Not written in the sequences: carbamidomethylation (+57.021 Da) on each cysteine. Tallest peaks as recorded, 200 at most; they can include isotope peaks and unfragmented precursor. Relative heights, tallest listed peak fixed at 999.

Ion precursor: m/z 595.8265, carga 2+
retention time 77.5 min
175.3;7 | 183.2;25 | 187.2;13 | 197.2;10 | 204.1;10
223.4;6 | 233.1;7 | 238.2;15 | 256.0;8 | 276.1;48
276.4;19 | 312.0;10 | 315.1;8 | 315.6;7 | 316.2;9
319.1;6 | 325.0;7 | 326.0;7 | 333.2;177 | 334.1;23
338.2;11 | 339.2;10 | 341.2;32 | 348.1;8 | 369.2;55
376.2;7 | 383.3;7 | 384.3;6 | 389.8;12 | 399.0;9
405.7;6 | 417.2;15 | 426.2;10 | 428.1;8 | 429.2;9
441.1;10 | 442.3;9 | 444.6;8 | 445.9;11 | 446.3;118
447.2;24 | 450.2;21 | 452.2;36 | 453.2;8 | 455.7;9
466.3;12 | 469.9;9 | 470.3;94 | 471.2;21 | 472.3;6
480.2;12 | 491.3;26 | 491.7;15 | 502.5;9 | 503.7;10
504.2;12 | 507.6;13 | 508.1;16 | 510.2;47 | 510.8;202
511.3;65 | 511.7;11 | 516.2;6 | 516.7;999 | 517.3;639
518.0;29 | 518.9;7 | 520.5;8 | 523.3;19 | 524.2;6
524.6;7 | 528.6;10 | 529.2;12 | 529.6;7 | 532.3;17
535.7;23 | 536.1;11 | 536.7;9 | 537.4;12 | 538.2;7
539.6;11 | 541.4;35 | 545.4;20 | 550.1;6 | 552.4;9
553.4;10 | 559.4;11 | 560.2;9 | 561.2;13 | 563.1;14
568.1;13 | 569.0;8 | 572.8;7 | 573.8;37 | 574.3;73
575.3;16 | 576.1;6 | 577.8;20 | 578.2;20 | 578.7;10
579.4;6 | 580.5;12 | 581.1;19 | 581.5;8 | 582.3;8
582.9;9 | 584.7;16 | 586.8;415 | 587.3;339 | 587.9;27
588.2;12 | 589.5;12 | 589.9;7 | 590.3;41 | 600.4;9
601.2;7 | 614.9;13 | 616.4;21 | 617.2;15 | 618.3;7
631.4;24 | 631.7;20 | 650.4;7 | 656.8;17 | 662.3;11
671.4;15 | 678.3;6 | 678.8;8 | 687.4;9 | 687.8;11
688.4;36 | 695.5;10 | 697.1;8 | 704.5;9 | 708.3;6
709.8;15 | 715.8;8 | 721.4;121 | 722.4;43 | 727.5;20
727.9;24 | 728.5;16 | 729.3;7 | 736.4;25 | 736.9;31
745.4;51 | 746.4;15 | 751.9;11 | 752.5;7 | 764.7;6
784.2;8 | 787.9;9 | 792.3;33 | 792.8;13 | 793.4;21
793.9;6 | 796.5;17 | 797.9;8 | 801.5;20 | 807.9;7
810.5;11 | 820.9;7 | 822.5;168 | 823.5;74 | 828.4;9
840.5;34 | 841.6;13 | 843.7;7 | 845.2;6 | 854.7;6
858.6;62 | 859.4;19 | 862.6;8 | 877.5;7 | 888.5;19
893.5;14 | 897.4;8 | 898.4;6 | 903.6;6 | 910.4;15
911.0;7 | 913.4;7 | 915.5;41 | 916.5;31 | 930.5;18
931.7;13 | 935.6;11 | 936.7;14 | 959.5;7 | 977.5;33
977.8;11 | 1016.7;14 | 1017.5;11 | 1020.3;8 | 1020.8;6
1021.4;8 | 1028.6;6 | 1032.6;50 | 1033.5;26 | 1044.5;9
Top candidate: GTPITFQLGTR
Certainty: confident
Theoretical neutral mass: 1189.6455 Da
Bonds covered: 7 of 10
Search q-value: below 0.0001
From protein: peptidylprolyl isomerase (AB1Y20_021007, A0AB34JH55)
Order not fixed by the main ion series: G1-T2, P3-I4, T10-R11
Peak identities: 276.1 is y2 | 333.2 is y3 | 446.3 is y4 | 574.3 is y5 | 721.4 is y6 | 822.5 is y7 | 1032.6 is y9 | 516.7 is y9++ | 369.2 is b4 | 470.3 is b5 | 745.4 is b7 | 858.6 is b8 | 915.5 is b9 | 452.2 is b5-H2O | 840.5 is b8-H2O | 341.2 is a4 | 586.8 is prec-H2O++ | 447.2 is y4 iso1 | 453.2 is b5-H2O iso1 | 471.2 is b5 iso1 | 575.3 is y5 iso1 | 722.4 is y6 iso1 | 746.4 is b7 iso1 | 823.5 is y7 iso1 | 841.6 is b8-H2O iso1 | 1033.5 is y9 iso1

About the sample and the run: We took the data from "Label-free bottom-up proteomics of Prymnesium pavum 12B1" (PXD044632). Sample from Prymnesium parvum. Sample details: strain: 12B1; material: lyophilized cell pellet; extract: tryptic peptides (urea/SDS lysate). Enzyme used for proteolysis: trypsin. The spectra come from Orbitrap Fusion, and fragmentation was by CID. Low-resolution MS/MS; allow 0.5 m/z on fragment masses.